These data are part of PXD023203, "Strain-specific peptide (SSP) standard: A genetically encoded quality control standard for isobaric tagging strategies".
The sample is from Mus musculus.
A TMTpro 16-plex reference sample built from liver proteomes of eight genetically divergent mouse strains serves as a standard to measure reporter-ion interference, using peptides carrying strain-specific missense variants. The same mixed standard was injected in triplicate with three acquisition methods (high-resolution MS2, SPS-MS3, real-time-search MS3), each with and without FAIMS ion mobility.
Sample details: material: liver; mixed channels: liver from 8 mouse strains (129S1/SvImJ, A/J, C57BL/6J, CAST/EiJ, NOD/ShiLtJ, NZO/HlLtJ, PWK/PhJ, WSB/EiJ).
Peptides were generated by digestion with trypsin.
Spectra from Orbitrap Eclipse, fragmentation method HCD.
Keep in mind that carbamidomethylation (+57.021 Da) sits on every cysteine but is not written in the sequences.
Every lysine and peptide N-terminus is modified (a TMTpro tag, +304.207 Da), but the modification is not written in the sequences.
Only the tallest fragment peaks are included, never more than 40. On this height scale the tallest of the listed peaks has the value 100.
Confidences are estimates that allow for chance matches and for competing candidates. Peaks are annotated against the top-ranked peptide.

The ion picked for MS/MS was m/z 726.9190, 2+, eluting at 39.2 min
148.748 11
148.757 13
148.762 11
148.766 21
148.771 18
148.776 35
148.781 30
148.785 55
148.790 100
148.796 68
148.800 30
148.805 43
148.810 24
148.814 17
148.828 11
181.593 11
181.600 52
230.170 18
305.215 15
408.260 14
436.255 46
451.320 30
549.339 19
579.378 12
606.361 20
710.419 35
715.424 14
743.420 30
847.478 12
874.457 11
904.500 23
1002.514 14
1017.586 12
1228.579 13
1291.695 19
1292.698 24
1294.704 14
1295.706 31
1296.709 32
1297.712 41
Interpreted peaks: 436.255 b1, 710.419 y3, 451.320 y1, 743.420 b4, 904.500 y5, 606.361 b3, 549.339 b2, 305.215 tag ion, 408.260 a1, 1002.514 b6, 715.424 a4, 579.378 y2, 1017.586 y6, 847.478 y4, 874.457 b5
Proposed peptides:
1) MIGHMQK, probability 0.99
Modified residues: only the fixed ones
Elemental formula: C51[13C]14H111N13[15N]4O15S2
Backbone bonds with an ion: 6 of 6
From protein: Alanine--glyoxylate aminotransferase (Agxt, O35423)
Position in protein: 67-73
Residues whose order the peaks leave open: none